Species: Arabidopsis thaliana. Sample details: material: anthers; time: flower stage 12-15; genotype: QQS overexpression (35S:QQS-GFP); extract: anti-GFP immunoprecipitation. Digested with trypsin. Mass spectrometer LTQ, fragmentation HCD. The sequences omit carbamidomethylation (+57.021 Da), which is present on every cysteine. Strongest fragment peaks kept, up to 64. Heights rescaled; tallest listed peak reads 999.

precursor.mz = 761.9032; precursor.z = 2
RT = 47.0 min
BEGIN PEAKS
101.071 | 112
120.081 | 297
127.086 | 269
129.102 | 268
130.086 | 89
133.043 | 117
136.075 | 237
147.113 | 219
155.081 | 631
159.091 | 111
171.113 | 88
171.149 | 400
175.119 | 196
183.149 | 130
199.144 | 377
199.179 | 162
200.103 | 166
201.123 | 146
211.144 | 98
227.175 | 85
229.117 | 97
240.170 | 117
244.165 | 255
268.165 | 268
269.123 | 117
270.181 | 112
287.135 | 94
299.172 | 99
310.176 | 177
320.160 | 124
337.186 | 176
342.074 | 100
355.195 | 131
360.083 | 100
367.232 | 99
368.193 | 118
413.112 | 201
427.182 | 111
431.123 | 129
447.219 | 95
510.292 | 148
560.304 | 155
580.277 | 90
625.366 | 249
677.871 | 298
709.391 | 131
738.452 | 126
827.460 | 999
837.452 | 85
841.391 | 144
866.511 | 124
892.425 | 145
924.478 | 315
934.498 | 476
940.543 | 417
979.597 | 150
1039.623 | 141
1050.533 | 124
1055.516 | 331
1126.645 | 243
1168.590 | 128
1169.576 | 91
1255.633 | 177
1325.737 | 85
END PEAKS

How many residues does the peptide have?
14 residues in total.

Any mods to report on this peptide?
No, none.

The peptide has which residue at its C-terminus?
Residue: lysine (K).

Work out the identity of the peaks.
{"101.071": "Imm-Q", "127.086": "a2+", "129.102": "y1-H2O+", "130.086": "y1-NH3+", "136.075": "Imm-Y", "147.113": "y1+", "155.081": "b2+", "240.170": "a3+", "268.165": "b3+", "269.123": "int SQA-H2O", "287.135": "int SQA", "310.176": "y2+", "337.186": "b4-H2O+", "355.195": "b4+", "510.292": "y4+", "709.391": "y6+", "837.452": "y7+", "924.478": "y8+", "1055.516": "y9+", "1255.633": "y11+"}

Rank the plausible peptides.
GPLSLMSQAQSIYK - confident
Likely interfering peptide: VVAQSVLPGILQGDK/2 at m/z 762.44, with b2+ 199.144, b3+ 270.181, y4+ 447.219, y5+ 560.304, y8+ 827.460, y9+ 940.543, y11+ 1126.645, y13+ 1325.737